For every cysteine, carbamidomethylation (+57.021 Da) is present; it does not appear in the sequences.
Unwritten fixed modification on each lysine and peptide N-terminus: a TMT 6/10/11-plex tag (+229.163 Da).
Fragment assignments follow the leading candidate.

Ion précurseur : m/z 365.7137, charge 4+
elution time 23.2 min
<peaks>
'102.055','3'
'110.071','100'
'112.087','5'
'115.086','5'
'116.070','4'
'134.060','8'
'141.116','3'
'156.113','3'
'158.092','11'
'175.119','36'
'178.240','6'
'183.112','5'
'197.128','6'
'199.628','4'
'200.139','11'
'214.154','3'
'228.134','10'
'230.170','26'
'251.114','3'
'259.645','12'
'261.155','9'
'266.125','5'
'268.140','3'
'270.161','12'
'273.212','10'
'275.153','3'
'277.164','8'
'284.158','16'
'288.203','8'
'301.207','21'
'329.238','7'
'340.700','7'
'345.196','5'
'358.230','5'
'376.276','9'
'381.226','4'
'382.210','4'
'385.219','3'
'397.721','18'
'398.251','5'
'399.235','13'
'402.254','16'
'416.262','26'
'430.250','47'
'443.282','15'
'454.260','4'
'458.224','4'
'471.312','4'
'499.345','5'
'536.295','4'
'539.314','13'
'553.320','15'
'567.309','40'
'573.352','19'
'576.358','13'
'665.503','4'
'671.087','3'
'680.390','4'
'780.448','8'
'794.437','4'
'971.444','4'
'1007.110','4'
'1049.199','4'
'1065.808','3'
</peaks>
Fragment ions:
ion	m/z
y1 +R	175.119
y2 +L	288.203
y3 +Q	416.262
y4 +H	553.320
y4²⁺	277.164
y6 +NI	780.448
b1 +A	301.207
b2 +E	430.250
b3 +H	567.309
b3²⁺	284.158
b4 +I	680.390
b4²⁺	340.700
b5 +N	794.437
b5²⁺	397.721
b6²⁺ +I	454.260
y1-NH3	158.092
y3-H2O	398.251
y3-NH3	399.235
y4-NH3	536.295
y6-NH3²⁺	382.210
b3-H2O²⁺	275.153
a1	273.212
a2	402.254
a3	539.314
int(IN-CO)	200.139
int(IN)	228.134
int(HQ)	266.125
immonium E	102.055
immonium H	110.071
immonium R-NH3	112.087
cleaved tag	230.170
ID: AEHINIHQLR
Probability: 99%
Mods: only the fixed ones; Backbone bonds with an ion: 9 of 9; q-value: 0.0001; Source protein: SH3 domain-containing protein (HCLS1, A0ABI7YSE6); Residues: 49-58; Organism: Felis catus; Measured neutral mass: 1458.826 Da

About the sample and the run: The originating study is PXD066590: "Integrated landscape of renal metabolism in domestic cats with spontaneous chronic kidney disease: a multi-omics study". Sample origin: Felis catus. Sample conditions: material: kidney medulla. The protein sample was treated with trypsin for digestion. Note that the instrument was Orbitrap Fusion Lumos.